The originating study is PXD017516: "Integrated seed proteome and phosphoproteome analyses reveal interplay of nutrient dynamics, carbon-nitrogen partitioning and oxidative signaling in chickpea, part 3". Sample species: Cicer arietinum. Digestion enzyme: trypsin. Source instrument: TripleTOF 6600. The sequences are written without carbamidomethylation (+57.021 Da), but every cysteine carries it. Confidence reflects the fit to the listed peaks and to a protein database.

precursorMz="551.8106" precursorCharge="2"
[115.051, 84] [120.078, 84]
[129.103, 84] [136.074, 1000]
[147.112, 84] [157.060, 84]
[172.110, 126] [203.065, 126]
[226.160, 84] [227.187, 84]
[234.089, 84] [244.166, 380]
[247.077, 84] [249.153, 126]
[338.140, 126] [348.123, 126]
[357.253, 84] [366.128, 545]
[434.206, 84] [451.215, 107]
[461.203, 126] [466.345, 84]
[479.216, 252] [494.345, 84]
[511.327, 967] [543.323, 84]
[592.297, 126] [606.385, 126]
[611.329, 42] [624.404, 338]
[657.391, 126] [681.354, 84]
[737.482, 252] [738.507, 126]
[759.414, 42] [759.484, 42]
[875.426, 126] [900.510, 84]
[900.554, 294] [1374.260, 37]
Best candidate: SDYLLPGLPK (very strong)
Mods: none
Molecular formula: C52H83N11O15
Mass error: -0.3 ppm
Matched intensity: 71%
Bonds covered: 7 of 9
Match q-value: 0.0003
Precursor neutral mass: 1101.607 Da
Order not fixed by the main ion series: S1-D2, P6-G7
Labelled peaks: {"147.112": "y1+", "244.166": "y2+", "357.253": "y3+", "511.327": "y5+", "624.404": "y6+", "737.482": "y7+", "900.554": "y8+", "203.065": "b2+", "366.128": "b3+", "479.216": "b4+", "592.297": "b5+", "129.103": "y1-H2O+", "348.123": "b3-H2O+", "461.203": "b4-H2O+", "338.140": "a3+", "451.215": "a4+", "136.074": "Y immonium"}